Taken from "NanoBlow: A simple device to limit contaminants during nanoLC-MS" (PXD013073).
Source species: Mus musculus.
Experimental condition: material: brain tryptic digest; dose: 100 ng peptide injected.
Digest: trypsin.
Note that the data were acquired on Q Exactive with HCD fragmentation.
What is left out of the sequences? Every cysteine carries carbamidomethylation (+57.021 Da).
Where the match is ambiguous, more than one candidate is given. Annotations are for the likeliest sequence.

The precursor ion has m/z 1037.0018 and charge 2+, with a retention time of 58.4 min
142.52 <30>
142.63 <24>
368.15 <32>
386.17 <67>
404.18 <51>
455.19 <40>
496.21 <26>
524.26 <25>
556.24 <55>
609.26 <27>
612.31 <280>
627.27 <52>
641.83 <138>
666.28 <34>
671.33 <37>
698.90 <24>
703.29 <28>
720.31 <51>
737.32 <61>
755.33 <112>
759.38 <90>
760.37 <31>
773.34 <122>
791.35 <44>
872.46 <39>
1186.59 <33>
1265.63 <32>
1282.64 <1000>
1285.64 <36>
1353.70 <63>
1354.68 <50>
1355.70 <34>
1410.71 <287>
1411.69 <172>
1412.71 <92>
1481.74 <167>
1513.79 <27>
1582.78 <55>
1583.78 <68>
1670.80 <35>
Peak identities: y6 = 612.31, y7 = 759.38, y8 = 872.46, y12 = 1282.64, y12^2+ = 641.83, y13 = 1353.70, y14 = 1410.71, y15 = 1481.74, y16 = 1582.78, b5 = 404.18, b9 = 720.31, b10 = 791.35, y12-NH3 = 1265.63, b5-H2O = 386.17, b10-H2O = 773.34, y16 isotope = 1583.78
Suggested sequence: STGSASTAGAPPSELFPGPGER [90%]
Monoisotopic mass: 2071.9811 Da
Intensity explained: 70%
Bonds covered: 9 of 21
Species: Mus musculus
Residues the ladder does not order: S1-A5, P11-E14, P17-R22